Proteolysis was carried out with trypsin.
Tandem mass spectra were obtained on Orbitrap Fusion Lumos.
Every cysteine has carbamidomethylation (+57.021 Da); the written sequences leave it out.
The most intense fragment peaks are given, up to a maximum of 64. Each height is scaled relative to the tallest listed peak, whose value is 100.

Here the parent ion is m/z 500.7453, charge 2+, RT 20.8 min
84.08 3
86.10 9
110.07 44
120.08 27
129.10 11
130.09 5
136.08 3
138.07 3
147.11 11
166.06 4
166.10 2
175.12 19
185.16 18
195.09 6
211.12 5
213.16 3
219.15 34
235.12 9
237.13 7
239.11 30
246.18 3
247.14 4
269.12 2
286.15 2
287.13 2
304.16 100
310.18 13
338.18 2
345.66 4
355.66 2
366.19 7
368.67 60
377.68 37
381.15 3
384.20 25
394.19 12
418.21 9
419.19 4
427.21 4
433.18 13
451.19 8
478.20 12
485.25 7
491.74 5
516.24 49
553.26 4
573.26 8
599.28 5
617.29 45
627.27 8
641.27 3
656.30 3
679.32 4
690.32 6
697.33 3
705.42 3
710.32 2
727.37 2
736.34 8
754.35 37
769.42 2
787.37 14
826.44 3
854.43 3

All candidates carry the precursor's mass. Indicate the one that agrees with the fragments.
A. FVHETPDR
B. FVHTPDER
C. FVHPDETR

B.

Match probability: 0.99
Assigned peaks: {"304.16": "y2", "368.67": "y6-H2O²⁺", "516.24": "y4", "617.29": "y5", "110.07": "imm. H", "754.35": "y6", "377.68": "y6²⁺", "219.15": "a2", "239.11": "internal-HT", "120.08": "imm. F", "384.20": "b3", "175.12": "y1", "418.21": "y7-H2O²⁺", "451.19": "internal-HTPD", "736.34": "y6-H2O", "485.25": "b4", "366.19": "b3-H2O", "237.13": "internal-VH", "491.74": "p-H2O²⁺", "599.28": "y5-H2O", "211.12": "internal-HT-CO", "679.32": "b6-H2O", "419.19": "y3", "247.14": "b2", "427.21": "y7²⁺", "697.33": "b6", "338.18": "internal-VHT", "287.13": "y2-NH3", "286.15": "y2-H2O"}